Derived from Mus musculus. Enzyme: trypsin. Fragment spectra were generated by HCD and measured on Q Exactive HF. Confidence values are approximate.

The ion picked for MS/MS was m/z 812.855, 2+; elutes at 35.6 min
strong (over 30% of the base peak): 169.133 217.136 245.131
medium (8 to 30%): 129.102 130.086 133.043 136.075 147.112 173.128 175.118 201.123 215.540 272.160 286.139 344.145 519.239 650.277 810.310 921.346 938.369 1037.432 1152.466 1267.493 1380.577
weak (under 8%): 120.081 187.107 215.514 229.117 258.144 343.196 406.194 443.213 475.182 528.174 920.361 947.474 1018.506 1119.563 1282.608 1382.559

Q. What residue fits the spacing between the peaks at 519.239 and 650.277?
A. The observed gap, 131.038, agrees with the residue mass of methionine (M), 131.040.

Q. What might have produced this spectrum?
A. IMLDDVQC(cam)MGDEAK (prob. 0.99)

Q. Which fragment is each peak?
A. 147.112: y1, 519.239: y5, 650.277: y6, 810.310: y7, 938.369: y8, 1037.432: y9, 1152.466: y10, 1267.493: y11, 1380.577: y12, 245.131: b2, 129.102: y1-H2O, 130.086: y1-NH3, 201.123: y2-NH3, 920.361: y8-H2O, 921.346: y8-NH3, 217.136: a2, 229.117: int LD, 344.145: int LDD, 443.213: int LDDV, 475.182: int MLDD, 133.043: immonium C(cam)

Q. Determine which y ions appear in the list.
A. y1, y5, y6, y7, y8, y9, y10, y11 and y12.

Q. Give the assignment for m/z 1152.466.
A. The peak at m/z 1152.466 is assigned to y10, which represents the last 10 residues (DVQCMGDEAK), charge 1+.

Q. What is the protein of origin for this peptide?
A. Scavenger receptor cysteine-rich domain-containing protein DMBT1 (Cdcp3, A0A1L1SUH6), residues 1305 to 1318.